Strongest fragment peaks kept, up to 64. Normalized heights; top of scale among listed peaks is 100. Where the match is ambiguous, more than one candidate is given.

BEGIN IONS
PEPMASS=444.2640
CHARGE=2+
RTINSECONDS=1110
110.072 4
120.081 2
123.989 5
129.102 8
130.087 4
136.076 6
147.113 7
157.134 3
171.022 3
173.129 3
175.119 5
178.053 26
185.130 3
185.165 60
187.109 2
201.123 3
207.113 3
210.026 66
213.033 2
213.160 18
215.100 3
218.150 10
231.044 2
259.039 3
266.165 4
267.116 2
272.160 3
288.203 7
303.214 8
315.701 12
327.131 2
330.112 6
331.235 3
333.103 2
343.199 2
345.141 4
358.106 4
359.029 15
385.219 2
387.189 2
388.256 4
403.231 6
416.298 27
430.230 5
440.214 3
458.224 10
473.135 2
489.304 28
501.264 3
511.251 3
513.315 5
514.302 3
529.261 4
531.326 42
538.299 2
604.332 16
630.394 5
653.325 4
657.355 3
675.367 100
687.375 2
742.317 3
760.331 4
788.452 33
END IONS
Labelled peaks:
- 147.113: y1 +K
- 218.150: y2 +A
- 331.235: y3 +L
- 388.256: y4 +G
- 489.304: y5 +T
- 604.332: y6 +D
- 675.367: y7 +A
- 788.452: y8 +L
- 213.160: b2 +VL
- 129.102: y1-18
- 130.087: y1-17
- 201.123: y2-17
- 657.355: y7-18
- 185.165: a2
- 157.134: int. LA-28
- 185.130: int. LA
- 272.160: int. TGL
- 343.199: int. TGLA
- 345.141: int. ADTG
- 387.189: int. DTGL
Shortlist:
- VLADTGLAK | 0.99
Calculated monoisotopic mass: 886.5124 Da
Error: +1.2 ppm
Bond coverage: 8 of 8
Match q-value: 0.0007
Protein's organism: Acanthamoeba castellanii
Neutral mass: 886.513 Da
Order not fixed by the main ion series: none

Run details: Derived from Acanthamoeba castellanii str. Neff. Cysts bead-beaten, cyst walls purified on Percoll gradient and membrane filtration, reduced, alkylated, trypsin or chymotrypsin digestion; C18 nanoUPLC, 2-40% ACN gradient 40 or 90 min, Q Exactive or Q Exactive HF, data-dependent. Experimental condition: strain: Neff; material: purified mature cyst walls. The enzyme used for digestion was trypsin.